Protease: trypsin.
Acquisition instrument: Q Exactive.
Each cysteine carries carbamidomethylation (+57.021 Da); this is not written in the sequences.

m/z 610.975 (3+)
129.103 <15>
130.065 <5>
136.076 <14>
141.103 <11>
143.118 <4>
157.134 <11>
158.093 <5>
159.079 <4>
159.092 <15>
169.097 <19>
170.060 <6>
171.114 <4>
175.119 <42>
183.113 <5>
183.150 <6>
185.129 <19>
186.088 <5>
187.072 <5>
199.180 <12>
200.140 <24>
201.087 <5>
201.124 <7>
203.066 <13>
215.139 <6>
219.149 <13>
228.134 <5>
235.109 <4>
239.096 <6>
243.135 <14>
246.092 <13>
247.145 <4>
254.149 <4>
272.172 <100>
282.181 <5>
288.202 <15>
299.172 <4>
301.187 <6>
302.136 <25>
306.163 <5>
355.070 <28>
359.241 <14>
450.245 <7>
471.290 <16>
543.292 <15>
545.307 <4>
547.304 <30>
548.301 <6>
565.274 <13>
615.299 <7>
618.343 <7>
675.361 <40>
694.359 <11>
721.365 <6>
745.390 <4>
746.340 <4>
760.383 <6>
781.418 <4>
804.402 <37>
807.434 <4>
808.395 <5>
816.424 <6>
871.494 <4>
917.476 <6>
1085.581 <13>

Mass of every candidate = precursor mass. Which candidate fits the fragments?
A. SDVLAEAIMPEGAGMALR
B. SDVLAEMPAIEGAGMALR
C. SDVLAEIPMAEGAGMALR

(B)
Matched b and y ions by option: 10 for A, 13 for B and 10 for C.

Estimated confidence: very strong, 99%
Interpreted peaks: y1-NH3 (158.09), y1 (175.12), int. GAG (186.09), b2 (203.07), int. PAI (282.18), y2 (288.20), b3 (302.14), y3 (359.24), y9-H2O++ (450.25), y11++ (543.29), y5 (547.30), b6 (615.30), y6 (618.34), y7 (675.36), b7 (746.34), y8 (804.40), y11 (1085.58)